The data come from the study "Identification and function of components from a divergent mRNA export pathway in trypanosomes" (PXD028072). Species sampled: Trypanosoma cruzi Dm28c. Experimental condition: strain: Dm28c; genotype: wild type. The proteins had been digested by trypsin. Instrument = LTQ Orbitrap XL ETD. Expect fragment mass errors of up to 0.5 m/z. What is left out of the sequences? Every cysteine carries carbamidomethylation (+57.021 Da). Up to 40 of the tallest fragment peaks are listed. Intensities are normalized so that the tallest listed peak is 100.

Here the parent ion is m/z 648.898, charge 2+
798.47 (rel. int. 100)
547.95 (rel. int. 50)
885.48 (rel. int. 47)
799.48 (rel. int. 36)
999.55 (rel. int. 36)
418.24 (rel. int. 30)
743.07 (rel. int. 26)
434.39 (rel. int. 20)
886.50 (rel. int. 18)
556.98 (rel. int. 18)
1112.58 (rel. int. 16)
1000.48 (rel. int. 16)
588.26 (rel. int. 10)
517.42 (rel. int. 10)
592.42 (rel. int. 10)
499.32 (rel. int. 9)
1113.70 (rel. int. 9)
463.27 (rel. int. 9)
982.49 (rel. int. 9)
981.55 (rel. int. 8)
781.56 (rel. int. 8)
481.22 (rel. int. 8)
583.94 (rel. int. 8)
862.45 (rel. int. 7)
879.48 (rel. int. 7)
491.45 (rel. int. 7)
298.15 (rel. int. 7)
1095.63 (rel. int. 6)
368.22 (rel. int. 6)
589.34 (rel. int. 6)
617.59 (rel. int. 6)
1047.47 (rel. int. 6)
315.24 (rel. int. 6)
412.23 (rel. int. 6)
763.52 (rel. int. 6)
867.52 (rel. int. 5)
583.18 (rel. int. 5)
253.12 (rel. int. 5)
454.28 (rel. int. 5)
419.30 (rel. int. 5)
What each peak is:
- b_3, 298.15
- b_4, 412.23
- y_4, 418.24
- y_4+i, 419.30
- y_9-H2O^2, 434.39
- b_5-H2O, 481.22
- y_10-H2O^2, 491.45
- b_5 or y_5-H2O, 499.32
- y_5, 517.42
- y_11-H2O^2, 547.95
- y_11^2, 556.98
- y_6, 588.26
- y_12^2, 592.42
- b_8-NH3, 763.52
- y_8, 798.47
- y_8+i, 799.48
- b_9-NH3, 862.45
- y_9-H2O, 867.52
- b_9, 879.48
- y_9, 885.48
- y_9+i, 886.50
- y_10-H2O, 981.55
- y_10-NH3, 982.49
- y_10, 999.55
- y_10+i, 1000.48
- y_11-NH3, 1095.63
- y_11, 1112.58
- y_11+i, 1113.70
Proposed peptides:
#1 IALNSPLAVSLAK: 0.99
Modified residues: none
Calculated monoisotopic mass: 1295.7813 Da
Share of listed intensity explained: 84%
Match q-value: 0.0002
Protein: Probable enoyl-CoA hydratase, mitochondrial (TCDM_00259, V5DTT7)
Residues: 206-218
Taxon: Trypanosoma cruzi
Observed mass: 1295.781 Da
Order not shown by the fragments: P6-L7, S10-K13